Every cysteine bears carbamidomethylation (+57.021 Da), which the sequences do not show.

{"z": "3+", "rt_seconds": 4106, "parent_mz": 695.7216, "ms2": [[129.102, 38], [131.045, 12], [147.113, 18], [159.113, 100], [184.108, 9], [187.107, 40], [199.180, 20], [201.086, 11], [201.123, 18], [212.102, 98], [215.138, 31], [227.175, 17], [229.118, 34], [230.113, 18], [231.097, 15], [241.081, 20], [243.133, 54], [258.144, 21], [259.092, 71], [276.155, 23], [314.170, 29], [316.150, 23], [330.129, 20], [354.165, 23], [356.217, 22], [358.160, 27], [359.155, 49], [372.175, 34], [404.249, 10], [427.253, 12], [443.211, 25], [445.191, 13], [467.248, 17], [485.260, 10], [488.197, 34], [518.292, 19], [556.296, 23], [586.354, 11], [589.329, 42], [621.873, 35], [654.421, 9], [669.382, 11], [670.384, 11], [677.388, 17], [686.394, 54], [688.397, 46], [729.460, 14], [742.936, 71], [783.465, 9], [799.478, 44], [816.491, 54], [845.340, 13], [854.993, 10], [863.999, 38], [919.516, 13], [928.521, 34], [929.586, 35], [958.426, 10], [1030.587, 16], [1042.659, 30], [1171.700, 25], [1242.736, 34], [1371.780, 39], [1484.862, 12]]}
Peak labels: y1-H2O+ at 129.102, b1+ at 131.045, y1+ at 147.113, internal-LL-CO at 199.180, internal-EA at 201.086, internal-VE-CO at 201.123, b2-H2O+ at 212.102, internal-EL-CO at 215.138, internal-LL at 227.175, internal-VE at 229.118, b2+ at 230.113, internal-EE-CO at 231.097, internal-EE-H2O at 241.081, internal-EL at 243.133, y2-H2O+ at 258.144, internal-EE at 259.092, y2+ at 276.155, internal-LEA at 314.170, internal-EAE at 330.129, internal-EEL-H2O at 354.165, internal-ELL at 356.217, internal-VEE at 358.160, b3+ at 359.155, internal-EEL at 372.175, y3+ at 404.249, internal-LLEA at 427.253, internal-LEAE at 443.211, internal-EELL at 485.260, b4+ at 488.197, y4+ at 518.292, y10++ at 586.354, y5+ at 589.329, y11++ at 621.873, y6-H2O+ at 670.384, y12-H2O++ at 677.388, y12++ at 686.394, y6+ at 688.397, y13++ at 742.936, y14++ at 799.478, y7+ at 816.491, y15-H2O++ at 854.993, y15++ at 863.999, y16-H2O++ at 919.516, y16++ at 928.521, y9+ at 1042.659, y10+ at 1171.700, y11+ at 1242.736, y12+ at 1371.780, y13+ at 1484.862
Top candidate: (carb)-SVEELLEAELLKVANKEK (99%)
Formula: C91H157N23O32
Calculated monoisotopic mass: 2084.1365 Da
Measured neutral mass: 2084.143 Da
Residues whose order the peaks leave open: none

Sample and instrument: The sample is from Homo sapiens. Experimental condition: clinical group: histologically normal; time: fetal; material: testis; extract: basic reversed-phase peptide fractionation; method: basic reversed-phase fractionation, LTQ Orbitrap Elite; fraction: 29. Protein cleavage by trypsin. The data were collected using HCD fragmentation.